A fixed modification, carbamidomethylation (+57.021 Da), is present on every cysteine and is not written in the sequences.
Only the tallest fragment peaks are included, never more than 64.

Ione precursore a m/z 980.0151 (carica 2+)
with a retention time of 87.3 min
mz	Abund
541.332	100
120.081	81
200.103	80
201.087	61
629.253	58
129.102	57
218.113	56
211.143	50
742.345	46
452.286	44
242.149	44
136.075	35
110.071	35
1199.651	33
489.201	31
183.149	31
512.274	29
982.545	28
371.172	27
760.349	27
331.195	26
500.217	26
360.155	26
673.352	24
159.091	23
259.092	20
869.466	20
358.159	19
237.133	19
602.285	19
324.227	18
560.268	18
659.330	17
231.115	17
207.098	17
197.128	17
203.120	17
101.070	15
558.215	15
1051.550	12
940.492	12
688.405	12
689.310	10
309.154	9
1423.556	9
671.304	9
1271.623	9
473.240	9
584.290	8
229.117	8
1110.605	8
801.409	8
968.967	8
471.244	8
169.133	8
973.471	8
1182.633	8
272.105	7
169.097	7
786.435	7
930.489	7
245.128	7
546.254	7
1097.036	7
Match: MVEELSAPVLSDFPLLQA (near certain, 99%)
Modifications: none
Calculated monoisotopic mass: 1958.0071 Da
Precursor mass error: +4.4 ppm
Explained intensity: 51%
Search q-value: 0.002
Species: Mus musculus
Precursor neutral mass: 1958.016 Da
Marked peaks: y5 = 541.332, immonium F = 120.081, y2-H2O = 200.103, y2-NH3 = 201.087, y2 = 218.113, b7-H2O = 742.345, internal PLLQ = 452.286, y11 = 1199.651, b4 = 489.201, b7 = 760.349, y3 = 331.195, b3 = 360.155, internal VEE = 358.159, b5 = 602.285, internal PLL = 324.227, b2 = 231.115, a2 = 203.120, immonium Q = 101.070, b10-H2O = 1051.550, y6 = 688.405, b6 = 689.310, b6-H2O = 671.304, b12 = 1271.623, internal DFPL = 473.240, internal VEEL = 471.244, y11-NH3 = 1182.633

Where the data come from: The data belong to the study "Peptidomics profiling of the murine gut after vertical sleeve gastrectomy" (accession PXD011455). Sample source (organism): Mus musculus. Sample details: extract: 80% acetonitrile supernatant, HLB solid phase extraction, reduced and alkylated peptides. There was no protease digestion in this experiment. The peptides were measured on Q Exactive.